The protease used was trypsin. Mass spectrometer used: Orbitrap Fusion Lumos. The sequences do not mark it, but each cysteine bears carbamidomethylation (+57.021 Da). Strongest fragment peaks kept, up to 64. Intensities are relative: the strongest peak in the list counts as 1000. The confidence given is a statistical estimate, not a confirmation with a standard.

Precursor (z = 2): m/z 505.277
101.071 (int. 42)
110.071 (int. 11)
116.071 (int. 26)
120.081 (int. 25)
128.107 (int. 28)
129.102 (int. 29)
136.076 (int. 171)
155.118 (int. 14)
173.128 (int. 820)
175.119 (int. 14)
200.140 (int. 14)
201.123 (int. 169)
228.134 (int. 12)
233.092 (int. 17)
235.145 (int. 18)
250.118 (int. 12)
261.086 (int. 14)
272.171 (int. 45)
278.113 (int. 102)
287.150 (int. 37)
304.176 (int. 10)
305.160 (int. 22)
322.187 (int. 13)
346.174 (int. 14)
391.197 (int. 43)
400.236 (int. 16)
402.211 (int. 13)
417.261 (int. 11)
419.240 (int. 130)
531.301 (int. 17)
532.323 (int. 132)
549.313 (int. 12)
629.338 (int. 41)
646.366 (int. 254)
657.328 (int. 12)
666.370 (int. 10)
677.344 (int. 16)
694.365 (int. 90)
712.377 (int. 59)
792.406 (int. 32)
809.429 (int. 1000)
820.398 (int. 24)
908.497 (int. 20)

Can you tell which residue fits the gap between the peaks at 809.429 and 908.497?
A residue mass of 99.068, that of valine (V), matches the observed gap of 99.068.

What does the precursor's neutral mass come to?
1008.539 Da, which is the difference m/z − 1.00728 multiplied by 2.

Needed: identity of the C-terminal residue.
The residue is proline (P).

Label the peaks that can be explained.
116.071 y1 +P
272.171 y2 +R
419.240 y3 +F
532.323 y4 +I
646.366 y5 +N
809.429 y6 +Y
908.497 y7 +V
201.123 b2 +TV
402.211 y3-NH3
629.338 y5-NH3
792.406 y6-NH3
346.174 b3-H2O
173.128 a2
200.140 int(NI-CO)
228.134 int(NI)
250.118 int(YN-CO)
278.113 int(YN)
304.176 int(FR)
391.197 int(YNI)
417.261 int(IFR)
531.301 int(NIFR)
120.081 imm F
136.076 imm Y

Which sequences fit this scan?
- TVYNIFRP - very strong

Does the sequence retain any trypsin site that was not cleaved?
It has none.

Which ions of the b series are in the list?
b2.

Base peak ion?
Peak at m/z 809.429, assigned y6: the last 6 residues (YNIFRP), charge 1+.